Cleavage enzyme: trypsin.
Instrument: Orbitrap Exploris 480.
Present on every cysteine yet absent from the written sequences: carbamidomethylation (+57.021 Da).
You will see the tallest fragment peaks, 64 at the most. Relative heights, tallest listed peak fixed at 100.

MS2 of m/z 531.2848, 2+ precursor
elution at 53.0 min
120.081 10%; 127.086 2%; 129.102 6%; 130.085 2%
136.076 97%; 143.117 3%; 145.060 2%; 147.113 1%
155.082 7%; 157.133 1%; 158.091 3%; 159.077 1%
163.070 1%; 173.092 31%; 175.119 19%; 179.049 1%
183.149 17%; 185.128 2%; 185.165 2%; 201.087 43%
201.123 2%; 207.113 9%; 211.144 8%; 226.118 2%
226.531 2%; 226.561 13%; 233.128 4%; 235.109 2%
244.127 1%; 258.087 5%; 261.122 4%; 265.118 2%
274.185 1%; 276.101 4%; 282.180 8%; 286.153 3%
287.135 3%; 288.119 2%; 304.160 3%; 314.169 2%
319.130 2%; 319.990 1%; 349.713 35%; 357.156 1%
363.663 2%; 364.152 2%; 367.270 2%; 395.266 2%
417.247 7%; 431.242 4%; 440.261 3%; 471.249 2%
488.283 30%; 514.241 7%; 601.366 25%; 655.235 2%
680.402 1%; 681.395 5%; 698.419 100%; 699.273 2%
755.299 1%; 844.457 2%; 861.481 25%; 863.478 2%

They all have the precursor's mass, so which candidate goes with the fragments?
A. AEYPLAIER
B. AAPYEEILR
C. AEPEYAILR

A, sequence AEYPLAIER.

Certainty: almost certain, 99%
Fragment ions: y(1) = 175.119 | y(2) = 304.160 | y(3) = 417.247 | y(4) = 488.283 | y(5) = 601.366 | y(6) = 698.419 | y(6)^2+ = 349.713 | y(7) = 861.481 | y(7)^2+ = 431.242 | b(2) = 201.087 | b(3) = 364.152 | y(1)-NH3 = 158.091 | y(2)-H2O = 286.153 | y(2)-NH3 = 287.135 | y(6)-H2O = 680.402 | y(6)-NH3 = 681.395 | y(7)-NH3 = 844.457 | a(2) = 173.092 | int LA-CO = 157.133 | int PL-CO = 183.149 | int LA = 185.128 | int PL = 211.144 | int YP-CO = 233.128 | int YP = 261.122 | int PLA = 282.180 | int AIE = 314.169 | int PLAI = 395.266 | immonium Y = 136.076